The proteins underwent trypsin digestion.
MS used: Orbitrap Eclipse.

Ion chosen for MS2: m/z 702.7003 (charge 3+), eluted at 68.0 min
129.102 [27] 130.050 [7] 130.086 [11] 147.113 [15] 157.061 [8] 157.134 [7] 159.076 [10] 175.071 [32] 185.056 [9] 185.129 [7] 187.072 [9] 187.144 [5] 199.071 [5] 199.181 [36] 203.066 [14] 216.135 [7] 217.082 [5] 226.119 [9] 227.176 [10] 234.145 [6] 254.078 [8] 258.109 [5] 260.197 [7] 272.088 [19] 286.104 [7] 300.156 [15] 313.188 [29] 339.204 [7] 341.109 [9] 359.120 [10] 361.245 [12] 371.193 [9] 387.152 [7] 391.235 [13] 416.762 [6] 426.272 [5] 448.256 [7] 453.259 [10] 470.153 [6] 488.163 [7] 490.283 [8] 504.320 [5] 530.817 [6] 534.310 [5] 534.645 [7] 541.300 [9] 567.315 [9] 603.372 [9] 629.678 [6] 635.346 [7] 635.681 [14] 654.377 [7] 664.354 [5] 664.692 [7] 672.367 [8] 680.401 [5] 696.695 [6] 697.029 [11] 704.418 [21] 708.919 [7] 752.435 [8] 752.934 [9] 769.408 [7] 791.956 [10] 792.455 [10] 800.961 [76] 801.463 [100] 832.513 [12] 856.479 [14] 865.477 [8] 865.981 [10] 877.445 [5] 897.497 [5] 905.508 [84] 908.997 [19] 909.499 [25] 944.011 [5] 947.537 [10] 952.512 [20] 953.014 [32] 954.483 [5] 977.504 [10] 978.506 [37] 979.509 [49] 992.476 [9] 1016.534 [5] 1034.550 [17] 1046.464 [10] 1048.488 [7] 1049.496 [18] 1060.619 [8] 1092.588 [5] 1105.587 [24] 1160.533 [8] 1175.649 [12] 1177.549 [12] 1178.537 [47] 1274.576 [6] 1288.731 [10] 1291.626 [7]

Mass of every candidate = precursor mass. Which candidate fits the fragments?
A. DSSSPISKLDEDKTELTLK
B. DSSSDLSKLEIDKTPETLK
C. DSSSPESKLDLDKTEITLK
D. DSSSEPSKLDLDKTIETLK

D, peptide DSSSEPSKLDLDKTIETLK.

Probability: 0.99
Fragment assignments:
y14^2 M+1	801.463
y14^2	800.961
y17^2 M+1	953.014
a2	175.071
internal PSK	313.188
y1-H2O	129.102
y16^2 M+1	909.499
y6	704.418
y17^2	952.512
b3-H2O	272.088
y16^2	908.997
y1	147.113
b2	203.066
y15-H2O^2	856.479
y17^3 M+1	635.681
y10	1175.649
y7	832.513
y3	361.245
p-NH3^3	697.029
y1-NH3	130.086
y14-NH3^2	792.455
b10	1046.464
b4-H2O	359.120
y11	1288.731
y8	947.537
y14-H2O^2	791.956
y15^2 M+1	865.981
b2-H2O	185.056
y13^2 M+1	752.934
y5	603.372
internal PSKLD	541.300
y9	1060.619
y15^2	865.477
y13^2	752.435
y4	490.283
b5-H2O	488.163
y12^2	708.919
y18^3 M+1	664.692
y2	260.197
y17^3	635.346
y7^2	416.762
y9^2	530.817
b12	1274.576
p-H2O^3	696.695
y17-NH3^2	944.011
internal PSKL	426.272
y18^3	664.354
Likely also present: GEIAEPQISFVSK (2+, m/z 702.87): b2 187.072, y2 234.145, b3 300.156, b4 371.193, y5 567.315, y6 680.401, y8 905.508, y9 1034.550, y10 1105.587